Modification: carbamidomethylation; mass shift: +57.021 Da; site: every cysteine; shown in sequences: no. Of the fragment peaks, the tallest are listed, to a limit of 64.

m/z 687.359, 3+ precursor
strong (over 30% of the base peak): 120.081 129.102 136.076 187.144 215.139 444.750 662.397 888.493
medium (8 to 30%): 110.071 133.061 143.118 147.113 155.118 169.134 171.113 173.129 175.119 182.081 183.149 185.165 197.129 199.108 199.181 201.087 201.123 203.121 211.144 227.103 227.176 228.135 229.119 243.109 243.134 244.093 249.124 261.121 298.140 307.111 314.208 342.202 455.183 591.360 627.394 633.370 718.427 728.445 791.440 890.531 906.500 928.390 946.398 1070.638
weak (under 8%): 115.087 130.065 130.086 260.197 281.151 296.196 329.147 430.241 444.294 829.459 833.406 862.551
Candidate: LEN[+0.9840]GESLDSLLPEAFAVVR, favoured
Marked peaks: 175.119 (y1) | 444.294 (y4) | 591.360 (y5) | 662.397 (y6) | 791.440 (y7) | 888.493 (y8) | 444.750 (y8^2+) | 243.134 (b2) | 946.398 (b9) | 928.390 (b9-H2O) | 215.139 (a2) | 296.196 (internal-SLL-H2O) | 298.140 (internal-PEA) | 314.208 (internal-SLL) | 120.081 (imm. F)

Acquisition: Proteins were subjected to digestion with trypsin. The peptide ions were fragmented by HCD; the mass spectrometer was Orbitrap Exploris 480.